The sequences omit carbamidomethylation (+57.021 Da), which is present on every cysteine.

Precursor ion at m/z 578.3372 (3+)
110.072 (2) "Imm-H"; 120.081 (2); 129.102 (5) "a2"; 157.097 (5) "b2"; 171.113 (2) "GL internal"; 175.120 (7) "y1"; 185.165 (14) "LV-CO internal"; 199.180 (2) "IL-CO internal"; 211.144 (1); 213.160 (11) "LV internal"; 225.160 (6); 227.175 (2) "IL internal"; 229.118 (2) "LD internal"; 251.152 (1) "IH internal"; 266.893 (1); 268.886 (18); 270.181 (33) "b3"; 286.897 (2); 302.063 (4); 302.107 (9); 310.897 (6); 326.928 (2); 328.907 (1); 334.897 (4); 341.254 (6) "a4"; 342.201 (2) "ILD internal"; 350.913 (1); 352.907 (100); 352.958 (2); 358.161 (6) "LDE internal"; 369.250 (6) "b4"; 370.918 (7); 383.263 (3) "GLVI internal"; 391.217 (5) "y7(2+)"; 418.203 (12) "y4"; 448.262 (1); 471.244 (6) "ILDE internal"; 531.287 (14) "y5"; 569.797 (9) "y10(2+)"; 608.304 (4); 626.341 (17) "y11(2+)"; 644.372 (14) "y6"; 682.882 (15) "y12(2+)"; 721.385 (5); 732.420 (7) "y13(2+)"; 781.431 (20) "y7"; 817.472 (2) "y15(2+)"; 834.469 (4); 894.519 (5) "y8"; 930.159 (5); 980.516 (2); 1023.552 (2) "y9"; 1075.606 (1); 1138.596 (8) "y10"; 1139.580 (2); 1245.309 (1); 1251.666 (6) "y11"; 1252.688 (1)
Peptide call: VGLVILDEIHLLGADR
Est. probability: 99%
Monoisotopic mass: 1731.9883 Da
Backbone bonds with an ion: 13 of 15
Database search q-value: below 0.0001
Neutral mass: 1731.990 Da

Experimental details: The biological source of the sample is Arabidopsis thaliana. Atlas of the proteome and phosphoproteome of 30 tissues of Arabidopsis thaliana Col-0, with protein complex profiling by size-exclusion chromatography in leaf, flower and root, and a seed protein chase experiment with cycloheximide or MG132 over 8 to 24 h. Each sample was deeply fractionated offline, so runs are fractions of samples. Experimental condition: strain: Columbia-0; genotype: wild type. The proteins underwent trypsin digestion. Fragmentation: HCD; instrument: Q Exactive HF.